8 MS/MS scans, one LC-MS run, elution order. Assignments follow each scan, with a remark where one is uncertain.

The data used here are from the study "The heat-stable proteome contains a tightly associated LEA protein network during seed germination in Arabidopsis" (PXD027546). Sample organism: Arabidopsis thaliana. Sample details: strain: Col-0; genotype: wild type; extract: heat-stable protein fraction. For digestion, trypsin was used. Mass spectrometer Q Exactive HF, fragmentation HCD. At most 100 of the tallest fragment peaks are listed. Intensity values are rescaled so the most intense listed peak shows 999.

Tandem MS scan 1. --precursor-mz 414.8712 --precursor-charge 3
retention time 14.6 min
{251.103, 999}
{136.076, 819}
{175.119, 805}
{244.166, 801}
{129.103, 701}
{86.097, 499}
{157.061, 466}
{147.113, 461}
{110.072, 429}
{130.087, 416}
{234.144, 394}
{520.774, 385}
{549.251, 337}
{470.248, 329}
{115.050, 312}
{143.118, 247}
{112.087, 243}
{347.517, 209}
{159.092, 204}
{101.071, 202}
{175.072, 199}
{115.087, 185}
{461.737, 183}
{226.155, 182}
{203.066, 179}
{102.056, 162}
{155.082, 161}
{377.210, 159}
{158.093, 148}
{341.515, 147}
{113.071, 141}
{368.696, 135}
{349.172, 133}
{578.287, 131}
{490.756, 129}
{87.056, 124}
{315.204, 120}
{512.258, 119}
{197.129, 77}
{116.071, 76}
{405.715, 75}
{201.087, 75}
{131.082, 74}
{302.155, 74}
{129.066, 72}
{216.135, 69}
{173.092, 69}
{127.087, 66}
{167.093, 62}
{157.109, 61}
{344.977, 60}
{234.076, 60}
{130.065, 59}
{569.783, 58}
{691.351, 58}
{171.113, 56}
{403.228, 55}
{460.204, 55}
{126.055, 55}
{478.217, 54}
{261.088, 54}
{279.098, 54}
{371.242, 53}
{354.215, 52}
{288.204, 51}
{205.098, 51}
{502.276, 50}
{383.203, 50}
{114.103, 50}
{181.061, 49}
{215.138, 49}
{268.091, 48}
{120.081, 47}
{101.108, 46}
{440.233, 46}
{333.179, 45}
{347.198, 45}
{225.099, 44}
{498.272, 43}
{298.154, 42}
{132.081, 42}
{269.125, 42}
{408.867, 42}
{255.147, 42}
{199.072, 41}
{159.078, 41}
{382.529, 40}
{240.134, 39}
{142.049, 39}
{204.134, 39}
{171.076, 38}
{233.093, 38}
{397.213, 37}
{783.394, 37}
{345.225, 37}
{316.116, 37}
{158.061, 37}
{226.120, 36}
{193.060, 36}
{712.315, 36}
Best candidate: SDTWH[Carbamidomethyl]RVER 70% / something unlisted 30%
Identified fragments:
E immonium 102.056
H immonium 110.072
R-NH3 immonium 112.087
y1-H2O 157.109
y1-NH3 158.093
W immonium 159.092
a2 175.072
y1 175.119
b2 203.066
y7+++ 347.517
y5-NH3++ 368.696
y5++ 377.210
y3 403.228
prec-H2O+++ 408.867
y6-NH3++ 461.737
y6++ 470.248
y7-NH3++ 512.258
y7++ 520.774
y8++ 578.287

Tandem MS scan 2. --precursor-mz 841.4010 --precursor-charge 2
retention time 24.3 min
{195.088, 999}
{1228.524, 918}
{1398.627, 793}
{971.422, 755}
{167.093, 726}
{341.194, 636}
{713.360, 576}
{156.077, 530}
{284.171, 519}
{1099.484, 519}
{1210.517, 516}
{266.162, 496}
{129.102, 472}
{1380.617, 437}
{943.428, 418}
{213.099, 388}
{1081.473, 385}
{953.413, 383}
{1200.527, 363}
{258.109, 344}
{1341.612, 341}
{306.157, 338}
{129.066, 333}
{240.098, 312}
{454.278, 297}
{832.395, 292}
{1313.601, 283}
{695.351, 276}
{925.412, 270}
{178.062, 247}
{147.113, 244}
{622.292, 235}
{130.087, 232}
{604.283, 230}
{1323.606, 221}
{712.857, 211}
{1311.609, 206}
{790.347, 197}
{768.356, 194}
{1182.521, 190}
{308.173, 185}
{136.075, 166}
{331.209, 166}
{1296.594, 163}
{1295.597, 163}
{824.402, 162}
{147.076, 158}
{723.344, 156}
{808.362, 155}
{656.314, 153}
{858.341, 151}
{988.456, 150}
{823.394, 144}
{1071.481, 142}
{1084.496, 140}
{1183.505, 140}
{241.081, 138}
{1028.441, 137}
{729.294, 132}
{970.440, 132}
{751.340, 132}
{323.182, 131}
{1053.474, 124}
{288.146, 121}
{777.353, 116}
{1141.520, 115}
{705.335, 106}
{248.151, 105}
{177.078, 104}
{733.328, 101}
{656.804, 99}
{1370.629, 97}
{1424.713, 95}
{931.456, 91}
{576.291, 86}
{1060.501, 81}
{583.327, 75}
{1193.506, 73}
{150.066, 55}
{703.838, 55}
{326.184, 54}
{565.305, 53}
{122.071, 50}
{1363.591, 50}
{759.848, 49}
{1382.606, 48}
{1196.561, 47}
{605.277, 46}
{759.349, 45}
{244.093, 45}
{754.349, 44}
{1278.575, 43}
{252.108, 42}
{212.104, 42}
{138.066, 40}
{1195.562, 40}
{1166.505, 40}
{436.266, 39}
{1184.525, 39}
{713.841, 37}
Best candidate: EQLGH[Carbamidomethyl]EGYQEIGHK 75% / something unlisted 25%
Identified fragments:
y1-H2O 129.102
y1-NH3 130.087
Y immonium 136.075
y1 147.113
int GH-CO 167.093
int GH 195.088
b2-H2O 240.098
b2-NH3 241.081
int GH[Carbamidomethyl] 252.108
b2 258.109
y2-H2O 266.162
y2 284.171
int IGH 308.173
y3-H2O 323.182
y3 341.194
y4-H2O 436.266
y4 454.278
y5-H2O 565.305
y5 583.327
b5-H2O 604.283
b5-NH3 605.277
b5 622.292
y11++ 656.314
y12-H2O++ 703.838
y12++ 712.857
a6 723.344
b6-H2O 733.328
b6 751.340
b13-H2O++ 759.349
b13-H2O++ M+1 759.848
b13++ 768.356
b7-H2O 790.347
b7 808.362
prec-H2O++ 832.395
y8 931.456
a8 943.428
b8-H2O 953.413
b8 971.422
y9 1060.501
a9 1071.481
b9-H2O 1081.473
b9 1099.484
a10 1200.527
b10-H2O 1210.517
b10 1228.524
y11 1311.609
b11-H2O 1323.606
b11 1341.612
a12 1370.629
b12-H2O 1380.617
b12 1398.627
y12 1424.713

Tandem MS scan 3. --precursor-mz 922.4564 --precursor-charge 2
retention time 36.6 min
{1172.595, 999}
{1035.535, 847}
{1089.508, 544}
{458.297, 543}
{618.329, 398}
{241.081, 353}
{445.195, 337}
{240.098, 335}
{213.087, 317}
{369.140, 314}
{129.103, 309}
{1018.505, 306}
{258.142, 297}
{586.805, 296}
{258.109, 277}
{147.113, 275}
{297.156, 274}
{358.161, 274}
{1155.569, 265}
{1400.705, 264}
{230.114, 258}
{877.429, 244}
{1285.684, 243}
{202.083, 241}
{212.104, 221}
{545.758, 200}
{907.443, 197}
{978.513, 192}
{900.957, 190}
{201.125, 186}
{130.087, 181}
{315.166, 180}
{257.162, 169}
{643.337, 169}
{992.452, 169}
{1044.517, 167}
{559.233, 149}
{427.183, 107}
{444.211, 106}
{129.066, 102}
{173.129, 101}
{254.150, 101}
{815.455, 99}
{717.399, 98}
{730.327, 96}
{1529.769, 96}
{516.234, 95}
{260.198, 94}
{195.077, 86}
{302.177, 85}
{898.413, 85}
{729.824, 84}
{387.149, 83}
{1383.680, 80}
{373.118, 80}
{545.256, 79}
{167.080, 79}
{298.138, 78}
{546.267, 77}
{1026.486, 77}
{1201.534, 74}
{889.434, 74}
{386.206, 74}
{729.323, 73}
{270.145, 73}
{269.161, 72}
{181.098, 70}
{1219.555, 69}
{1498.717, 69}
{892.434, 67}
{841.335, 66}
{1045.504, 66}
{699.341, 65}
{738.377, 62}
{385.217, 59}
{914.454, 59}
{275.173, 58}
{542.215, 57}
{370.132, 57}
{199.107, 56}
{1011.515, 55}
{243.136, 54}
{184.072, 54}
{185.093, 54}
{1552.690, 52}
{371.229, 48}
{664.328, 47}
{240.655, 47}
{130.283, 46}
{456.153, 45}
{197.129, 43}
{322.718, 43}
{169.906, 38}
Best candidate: [Carbamyl]-ASLEDIHGYRANAQQK 85% / something unlisted 15%
Identified fragments:
y1-H2O 129.103
y1-NH3 130.087
y1 147.113
b2-H2O 184.072
b2 202.083
y2-H2O 257.162
y2-NH3 258.142
y2 275.173
b3-H2O 297.156
b3 315.166
int LED 358.161
y3-H2O 385.217
y3-NH3 386.206
b4 444.211
int SLED 445.195
b5 559.233
y10++ 586.805
y11++ 643.337
y7 815.455
y8 978.513
y9-NH3 1018.505
y9 1035.535
y10-NH3 1155.569
y10 1172.595
y11 1285.684
y12-NH3 1383.680
y12 1400.705

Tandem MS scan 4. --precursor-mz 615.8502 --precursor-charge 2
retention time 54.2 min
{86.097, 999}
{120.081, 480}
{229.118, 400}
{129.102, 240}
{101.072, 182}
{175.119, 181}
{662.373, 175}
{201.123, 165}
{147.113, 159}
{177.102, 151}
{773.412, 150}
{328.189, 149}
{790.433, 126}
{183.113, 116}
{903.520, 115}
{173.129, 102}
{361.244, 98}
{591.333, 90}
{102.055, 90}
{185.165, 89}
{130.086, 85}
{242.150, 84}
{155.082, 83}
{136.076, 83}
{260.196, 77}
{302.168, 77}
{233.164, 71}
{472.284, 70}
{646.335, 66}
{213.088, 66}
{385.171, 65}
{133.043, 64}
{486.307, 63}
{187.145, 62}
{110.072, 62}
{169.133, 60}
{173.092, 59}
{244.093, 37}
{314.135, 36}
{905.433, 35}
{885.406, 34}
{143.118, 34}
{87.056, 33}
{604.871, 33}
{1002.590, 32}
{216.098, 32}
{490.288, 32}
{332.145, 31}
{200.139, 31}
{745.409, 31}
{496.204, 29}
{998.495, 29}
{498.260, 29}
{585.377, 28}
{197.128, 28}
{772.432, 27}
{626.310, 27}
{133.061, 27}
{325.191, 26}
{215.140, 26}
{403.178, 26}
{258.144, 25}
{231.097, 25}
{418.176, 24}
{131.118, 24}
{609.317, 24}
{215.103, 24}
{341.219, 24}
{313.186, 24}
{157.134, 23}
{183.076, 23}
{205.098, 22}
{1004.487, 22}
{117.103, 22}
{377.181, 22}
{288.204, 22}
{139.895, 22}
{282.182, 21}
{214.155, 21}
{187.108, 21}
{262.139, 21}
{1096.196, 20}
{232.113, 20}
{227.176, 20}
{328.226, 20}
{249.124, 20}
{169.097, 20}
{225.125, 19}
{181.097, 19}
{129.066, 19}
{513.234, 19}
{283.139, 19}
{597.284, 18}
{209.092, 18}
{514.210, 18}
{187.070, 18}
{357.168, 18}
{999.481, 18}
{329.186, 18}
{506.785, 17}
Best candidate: LDVLQATETIK 99%
Identified fragments:
L/I immonium 86.097
Q immonium 101.072
E immonium 102.055
y1-H2O 129.102
y1-NH3 130.086
y1 147.113
int AT-H2O 155.082
int AT 173.092
int DV-CO 187.108
int TI-CO 187.145
int TI-H2O 197.128
a2 201.123
int TE-H2O 213.088
int LQ-CO 214.155
int DV 215.103
int TI 215.140
b2 229.118
int TE 231.097
int LQ 242.150
y2 260.196
int LQA 313.186
int TET-H2O 314.135
b3 328.189
int TET 332.145
int VLQ 341.219
y3 361.244
y4-H2O 472.284
y4 490.288
y5 591.333
y6 662.373
y7-H2O 772.432
y7-NH3 773.412
y7 790.433
y8 903.520
y9 1002.590

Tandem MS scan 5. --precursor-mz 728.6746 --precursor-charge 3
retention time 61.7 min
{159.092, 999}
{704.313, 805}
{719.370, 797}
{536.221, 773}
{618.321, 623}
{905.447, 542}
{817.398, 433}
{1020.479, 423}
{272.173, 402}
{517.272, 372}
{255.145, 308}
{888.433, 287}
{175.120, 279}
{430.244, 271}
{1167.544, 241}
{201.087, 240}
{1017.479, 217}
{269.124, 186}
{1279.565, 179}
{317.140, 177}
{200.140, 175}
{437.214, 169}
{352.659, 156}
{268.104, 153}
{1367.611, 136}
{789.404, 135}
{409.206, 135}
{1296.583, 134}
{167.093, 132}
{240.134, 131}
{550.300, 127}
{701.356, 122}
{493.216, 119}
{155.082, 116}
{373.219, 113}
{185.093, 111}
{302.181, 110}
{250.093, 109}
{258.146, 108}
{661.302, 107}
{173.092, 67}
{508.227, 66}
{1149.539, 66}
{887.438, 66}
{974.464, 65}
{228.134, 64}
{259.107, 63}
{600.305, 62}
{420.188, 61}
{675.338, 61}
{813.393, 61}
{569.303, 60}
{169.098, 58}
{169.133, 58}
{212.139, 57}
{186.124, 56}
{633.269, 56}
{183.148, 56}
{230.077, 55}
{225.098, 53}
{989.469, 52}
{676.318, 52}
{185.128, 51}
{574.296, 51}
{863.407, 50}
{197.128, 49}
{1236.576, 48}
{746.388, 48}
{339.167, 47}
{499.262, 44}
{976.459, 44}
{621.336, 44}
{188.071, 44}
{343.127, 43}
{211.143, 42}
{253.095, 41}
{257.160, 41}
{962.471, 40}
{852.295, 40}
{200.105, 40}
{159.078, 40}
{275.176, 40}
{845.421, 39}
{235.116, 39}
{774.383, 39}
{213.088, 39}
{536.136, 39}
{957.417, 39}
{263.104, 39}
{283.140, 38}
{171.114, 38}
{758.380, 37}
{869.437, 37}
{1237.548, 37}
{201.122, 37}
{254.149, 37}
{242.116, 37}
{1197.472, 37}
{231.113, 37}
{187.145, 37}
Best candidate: [Carbamyl]-SHPGNPAIAEFDWTTSGTPR 85% / something unlisted 15%
Identified fragments:
int PG 155.082
int GT 159.078
W immonium 159.092
int PA 169.098
int AE-CO 173.092
y1 175.120
int AI 185.128
int AE 201.087
b2-H2O 250.093
y2-NH3 255.145
int FD 263.104
b2 268.104
int PGN 269.124
y2 272.173
int NPA 283.140
b6++ 317.140
b7++ 352.659
y3 373.219
b8++ 409.206
y4 430.244
int PGNPA 437.214
y5-H2O 499.262
a5 508.227
y5 517.272
b5 536.221
int PGNPAI 550.300
y6-H2O 600.305
y6 618.321
b6 633.269
a7 676.318
y7-H2O 701.356
b7 704.313
y7 719.370
a8 789.404
b8 817.398
y8-H2O 887.438
b9 888.433
y8 905.447
b10 1017.479
y9 1020.479
y10-H2O 1149.539
y10 1167.544
b12 1279.565
y11 1296.583
y12 1367.611

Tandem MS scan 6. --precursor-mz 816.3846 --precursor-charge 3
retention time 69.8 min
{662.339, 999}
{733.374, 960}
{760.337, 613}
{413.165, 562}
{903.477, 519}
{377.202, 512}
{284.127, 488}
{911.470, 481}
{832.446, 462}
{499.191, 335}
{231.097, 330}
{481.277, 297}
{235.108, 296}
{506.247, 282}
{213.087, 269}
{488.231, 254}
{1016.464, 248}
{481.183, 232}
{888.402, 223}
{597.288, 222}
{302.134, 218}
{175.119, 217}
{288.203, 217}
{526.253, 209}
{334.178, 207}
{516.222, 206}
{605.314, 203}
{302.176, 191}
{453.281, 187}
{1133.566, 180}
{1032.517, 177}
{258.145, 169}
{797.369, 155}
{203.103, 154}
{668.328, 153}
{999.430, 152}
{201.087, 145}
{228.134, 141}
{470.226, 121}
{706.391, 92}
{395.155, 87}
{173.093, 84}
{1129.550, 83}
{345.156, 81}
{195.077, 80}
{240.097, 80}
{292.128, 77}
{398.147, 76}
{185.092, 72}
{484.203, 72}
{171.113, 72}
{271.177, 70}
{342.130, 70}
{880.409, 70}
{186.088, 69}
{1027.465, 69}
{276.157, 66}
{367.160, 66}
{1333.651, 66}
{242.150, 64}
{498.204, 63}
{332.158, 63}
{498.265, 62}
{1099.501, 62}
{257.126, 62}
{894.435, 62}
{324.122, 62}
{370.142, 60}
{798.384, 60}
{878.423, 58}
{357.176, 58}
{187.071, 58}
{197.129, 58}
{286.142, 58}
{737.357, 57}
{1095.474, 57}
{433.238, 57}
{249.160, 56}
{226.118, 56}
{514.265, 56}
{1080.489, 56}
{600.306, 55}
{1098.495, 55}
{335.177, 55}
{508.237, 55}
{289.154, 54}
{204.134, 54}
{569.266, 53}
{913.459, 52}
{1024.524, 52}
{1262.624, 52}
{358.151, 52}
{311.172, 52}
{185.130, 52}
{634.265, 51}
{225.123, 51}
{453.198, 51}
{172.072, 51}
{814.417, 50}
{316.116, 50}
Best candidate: GNWGTPGEEIAAETEAVAGVETEK via the M+2 peak 99%
Identified fragments:
b2 172.072
int VAG 228.134
int AVA 242.150
y2-H2O 258.145
y2 276.157
int PGE 284.127
int GVE 286.142
int AET 302.134
int GEE 316.116
int WGT 345.156
int AGVE 357.176
b3 358.151
y3 377.202
b4-NH3 398.147
int PGEE 413.165
y4-H2O 488.231
b5-H2O 498.204
b5-NH3 499.191
y4 506.247
b5 516.222
int PGEEI 526.253
int PGEEIA 597.288
y5 605.314
y6 662.339
y7 733.374
y8 832.446
y9 903.477
y10 1032.517
b11-NH3 1095.474
y11 1133.566
y12 1262.624
y13 1333.651

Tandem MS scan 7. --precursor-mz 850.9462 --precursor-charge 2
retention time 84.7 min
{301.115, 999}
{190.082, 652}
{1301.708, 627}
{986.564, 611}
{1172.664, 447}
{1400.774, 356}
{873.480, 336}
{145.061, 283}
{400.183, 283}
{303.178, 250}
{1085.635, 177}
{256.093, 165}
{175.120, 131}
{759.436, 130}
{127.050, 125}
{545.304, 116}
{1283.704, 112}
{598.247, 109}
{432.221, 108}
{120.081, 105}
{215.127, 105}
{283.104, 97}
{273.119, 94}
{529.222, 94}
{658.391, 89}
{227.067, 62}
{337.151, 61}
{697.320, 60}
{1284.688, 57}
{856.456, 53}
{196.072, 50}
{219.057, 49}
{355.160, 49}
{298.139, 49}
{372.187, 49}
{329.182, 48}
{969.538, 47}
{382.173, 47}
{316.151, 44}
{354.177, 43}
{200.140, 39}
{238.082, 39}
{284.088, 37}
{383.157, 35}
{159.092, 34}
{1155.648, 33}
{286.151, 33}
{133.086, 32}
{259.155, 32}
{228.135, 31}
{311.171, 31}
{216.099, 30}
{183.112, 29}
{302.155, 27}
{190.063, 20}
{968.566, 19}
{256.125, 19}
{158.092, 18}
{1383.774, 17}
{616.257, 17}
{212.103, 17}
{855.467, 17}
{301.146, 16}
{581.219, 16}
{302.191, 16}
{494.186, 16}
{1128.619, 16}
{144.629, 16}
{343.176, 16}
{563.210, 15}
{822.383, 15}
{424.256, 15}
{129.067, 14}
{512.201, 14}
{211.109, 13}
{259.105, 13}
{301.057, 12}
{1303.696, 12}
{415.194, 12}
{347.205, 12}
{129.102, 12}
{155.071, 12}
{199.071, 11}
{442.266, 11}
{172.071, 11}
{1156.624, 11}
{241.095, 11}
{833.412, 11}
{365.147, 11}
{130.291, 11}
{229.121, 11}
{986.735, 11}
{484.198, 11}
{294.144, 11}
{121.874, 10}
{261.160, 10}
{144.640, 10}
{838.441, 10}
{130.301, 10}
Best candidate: D[Carbamidomethyl]QVESVINTIIEGAR 45% / [Carbamidomethyl]-DQVESVINTIIEGAR 25% / something unlisted 30%
Identified fragments (best match):
int GA 129.067
a1 145.061
y1-NH3 158.092
y1 175.120
int QV-CO 200.140
int VE-H2O 211.109
int NT 216.099
int QV 228.135
int VE 229.121
a2 273.119
b2-H2O 283.104
b2-NH3 284.088
y3-NH3 286.151
int VES-H2O 298.139
b2 301.115
y3 303.178
int INT-H2O 311.171
int VES 316.151
int INT 329.182
a3 372.187
b3-H2O 382.173
b3-NH3 383.157
b3 400.183
y4-NH3 415.194
y4 432.221
int INTI 442.266
b4-NH3 512.201
b4 529.222
y5 545.304
b5-H2O 598.247
b5 616.257
y6 658.391
b6-H2O 697.320
y7 759.436
y8-H2O 855.467
y8-NH3 856.456
y8 873.480
y9-NH3 969.538
y9 986.564
y10 1085.635
y11-NH3 1155.648
y11 1172.664
y12-H2O 1283.704
y12-NH3 1284.688
y12 1301.708
y13 1400.774

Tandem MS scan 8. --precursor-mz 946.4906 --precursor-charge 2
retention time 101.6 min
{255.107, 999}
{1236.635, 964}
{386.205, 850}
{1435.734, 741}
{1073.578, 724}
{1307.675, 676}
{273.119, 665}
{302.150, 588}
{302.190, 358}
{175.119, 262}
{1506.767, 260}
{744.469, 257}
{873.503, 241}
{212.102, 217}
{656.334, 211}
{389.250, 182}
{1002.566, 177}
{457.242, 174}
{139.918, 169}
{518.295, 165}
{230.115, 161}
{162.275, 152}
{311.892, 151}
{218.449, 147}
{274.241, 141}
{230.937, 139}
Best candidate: [Carbamyl]-TQLAQAYAEELIETLR 90%
Identified fragments:
y1 175.119
b2-H2O 255.107
b2 273.119
b3 386.205
y3 389.250
b4 457.242
y4 518.295
b6 656.334
y6 744.469
y7 873.503
y8 1002.566
y9 1073.578
y10 1236.635
y11 1307.675
y12 1435.734
y13 1506.767